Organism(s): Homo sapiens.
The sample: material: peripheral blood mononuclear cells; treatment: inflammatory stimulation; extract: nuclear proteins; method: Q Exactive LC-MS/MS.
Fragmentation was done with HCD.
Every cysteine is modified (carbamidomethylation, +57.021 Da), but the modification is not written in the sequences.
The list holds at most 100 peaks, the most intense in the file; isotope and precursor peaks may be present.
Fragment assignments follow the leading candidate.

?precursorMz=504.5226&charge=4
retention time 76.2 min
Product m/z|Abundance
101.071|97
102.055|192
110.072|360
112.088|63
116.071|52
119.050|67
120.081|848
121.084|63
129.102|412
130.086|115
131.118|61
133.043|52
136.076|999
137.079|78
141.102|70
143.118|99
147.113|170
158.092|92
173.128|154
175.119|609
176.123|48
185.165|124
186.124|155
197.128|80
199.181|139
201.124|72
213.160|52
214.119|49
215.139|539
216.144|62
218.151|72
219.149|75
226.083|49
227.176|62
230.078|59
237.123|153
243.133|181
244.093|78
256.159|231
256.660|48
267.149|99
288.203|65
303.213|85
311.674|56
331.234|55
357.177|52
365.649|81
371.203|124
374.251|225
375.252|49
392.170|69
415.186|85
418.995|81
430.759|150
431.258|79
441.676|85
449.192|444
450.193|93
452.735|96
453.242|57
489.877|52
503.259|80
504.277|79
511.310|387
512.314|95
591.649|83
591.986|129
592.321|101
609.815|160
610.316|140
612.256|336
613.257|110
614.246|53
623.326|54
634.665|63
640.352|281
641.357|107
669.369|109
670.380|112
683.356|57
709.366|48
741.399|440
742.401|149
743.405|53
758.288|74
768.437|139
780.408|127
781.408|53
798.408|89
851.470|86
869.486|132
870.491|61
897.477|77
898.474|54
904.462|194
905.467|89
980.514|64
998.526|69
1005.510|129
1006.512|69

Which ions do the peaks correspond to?
y1: 175.119
y2: 303.213
y3: 374.251
y4: 511.310
y4²⁺: 256.159
y5: 640.352
y6: 741.399
y6²⁺: 371.203
y7: 904.462
y7²⁺: 452.735
y8: 1005.510
y15³⁺: 591.649
y16³⁺: 634.665
b2: 243.133
b3: 357.177
y1-NH3: 158.092
y5-NH3: 623.326
y5-H2O²⁺: 311.674
a2: 215.139
internal VT-CO: 173.128
internal VI-CO: 185.165
internal NV-CO: 186.124
internal VT: 201.124
internal VI: 213.160
internal NV: 214.119
internal EN-H2O: 226.083
internal EN: 244.093
immonium E: 102.055
immonium H: 110.072
immonium R-NH3: 112.088
immonium Y: 136.076
immonium Y iso1: 137.079
y1 iso1: 176.123
a2 iso1: 216.144
y4²⁺ iso1: 256.660
y3 iso1: 375.252
y4 iso1: 512.314
y15³⁺ iso1: 591.986
y15³⁺ iso2: 592.321
y5 iso1: 641.357
y6 iso1: 742.401
y6 iso2: 743.405
y7 iso1: 905.467
y8 iso1: 1006.512

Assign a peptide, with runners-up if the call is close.
LENVIRDAVTYTEHAKR
Confidence: 99%